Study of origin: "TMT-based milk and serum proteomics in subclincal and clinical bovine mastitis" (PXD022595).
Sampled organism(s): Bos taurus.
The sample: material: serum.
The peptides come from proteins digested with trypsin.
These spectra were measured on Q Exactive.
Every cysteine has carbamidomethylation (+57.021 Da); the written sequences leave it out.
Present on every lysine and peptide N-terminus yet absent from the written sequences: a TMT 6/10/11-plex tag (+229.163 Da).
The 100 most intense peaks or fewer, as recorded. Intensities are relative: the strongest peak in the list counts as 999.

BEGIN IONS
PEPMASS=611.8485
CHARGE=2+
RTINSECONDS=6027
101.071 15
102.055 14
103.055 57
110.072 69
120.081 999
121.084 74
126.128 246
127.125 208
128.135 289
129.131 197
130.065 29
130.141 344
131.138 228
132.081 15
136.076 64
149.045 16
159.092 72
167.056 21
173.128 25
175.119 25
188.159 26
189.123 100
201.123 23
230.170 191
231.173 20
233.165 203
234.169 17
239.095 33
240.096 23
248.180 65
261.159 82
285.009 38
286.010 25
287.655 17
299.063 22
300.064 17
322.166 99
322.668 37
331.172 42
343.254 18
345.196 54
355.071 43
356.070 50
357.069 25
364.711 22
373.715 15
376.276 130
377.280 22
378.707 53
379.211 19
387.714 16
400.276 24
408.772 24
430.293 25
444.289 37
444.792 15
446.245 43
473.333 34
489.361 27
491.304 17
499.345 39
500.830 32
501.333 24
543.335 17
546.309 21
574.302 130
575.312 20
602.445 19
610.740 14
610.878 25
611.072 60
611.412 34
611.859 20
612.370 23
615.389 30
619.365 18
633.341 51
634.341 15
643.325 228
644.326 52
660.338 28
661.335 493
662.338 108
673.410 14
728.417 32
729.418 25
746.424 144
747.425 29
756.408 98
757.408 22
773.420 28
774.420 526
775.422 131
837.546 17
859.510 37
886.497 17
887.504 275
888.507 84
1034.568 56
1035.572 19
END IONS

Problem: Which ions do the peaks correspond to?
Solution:
120.081: F immonium
774.420: b5
661.335: b4
130.141: reporter ion
128.135: reporter ion
887.504: b6
126.128: reporter ion
131.138: reporter ion
643.325: b4-H2O
127.125: reporter ion
233.165: internal IF-CO
129.131: reporter ion
230.170: tag ion
746.424: a5
775.422: b5 isotope
574.302: b3
662.338: b4 isotope
189.123: y2
756.408: b5-H2O
888.507: b6 isotope
261.159: internal IF
121.084: F immonium isotope
1034.568: b7
345.196: b1
644.326: b4-H2O isotope
633.341: a4
446.245: b2
859.510: a6
747.425: a5 isotope
173.128: internal SI-CO
201.123: internal SI
757.408: b5-H2O isotope
546.309: a3
231.173: tag ion isotope
1035.572: b7 isotope
234.169: internal IF-CO isotope
634.341: a4 isotope
101.071: Q immonium

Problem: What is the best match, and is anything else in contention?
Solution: DTQSIIFLG, 0.99

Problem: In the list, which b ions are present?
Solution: b1, b2, b3, b4, b5, b6 and b7.

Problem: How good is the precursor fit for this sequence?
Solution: Calculated m/z: 611.8477; error: +1.4 ppm.

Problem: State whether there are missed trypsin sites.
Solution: Missed sites: 0.

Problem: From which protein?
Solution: Serpin A3-1 (SERPINA3-1, Q9TTE1), residues 395 to 403 (not unique: other genes encoding it, 8).